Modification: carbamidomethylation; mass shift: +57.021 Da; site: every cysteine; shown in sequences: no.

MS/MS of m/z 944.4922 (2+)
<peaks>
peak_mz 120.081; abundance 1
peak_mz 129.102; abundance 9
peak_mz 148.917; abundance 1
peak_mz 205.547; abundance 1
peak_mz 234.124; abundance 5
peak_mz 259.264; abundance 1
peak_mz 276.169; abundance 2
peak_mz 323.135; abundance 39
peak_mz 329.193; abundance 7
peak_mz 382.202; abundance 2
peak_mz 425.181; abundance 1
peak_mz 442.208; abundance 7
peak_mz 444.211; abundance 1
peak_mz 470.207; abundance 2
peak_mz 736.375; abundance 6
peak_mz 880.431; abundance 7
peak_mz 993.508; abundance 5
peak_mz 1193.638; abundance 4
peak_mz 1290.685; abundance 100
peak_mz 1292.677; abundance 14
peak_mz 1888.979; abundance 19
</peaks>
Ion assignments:
1290.685,y12
323.135,b3
442.208,a4
329.193,y3
880.431,y8
736.375,y6
993.508,y9
1193.638,y11
276.169,internal-FK
470.207,b4
120.081,imm(F)
Peptide call: [-17.0265]-QPNFKPSLLGSPFYPGR (0.99)
Mods: cyclisation to pyroglutamate on the N-terminus
Theoretical neutral mass: 1886.9679 Da
Backbone bonds with an ion: 8 of 16
Protein: Nuclear pore complex protein Nup153 (LOC113506133, A0A7E5WVF1)
Location: 204-220
Species: Trichoplusia ni
Precursor neutral mass: 1886.970 Da
Order not shown by the fragments: Q1-N3, S7-L8, G10-S11, P12-Y14, P15-R17

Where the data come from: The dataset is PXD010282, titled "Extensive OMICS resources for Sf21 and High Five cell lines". Organisms in this study: Spodoptera frugiperda and Trichoplusia ni. Sample details: strain: High Five; material: cells; extract: tryptic peptides, high pH reversed-phase prefractionated; method: MaxQuant Andromeda peak list, HCD FTMS. Cleavage enzyme: trypsin. Multiply charged fragments may be listed at their singly charged m/z, since the data were charge-deconvoluted.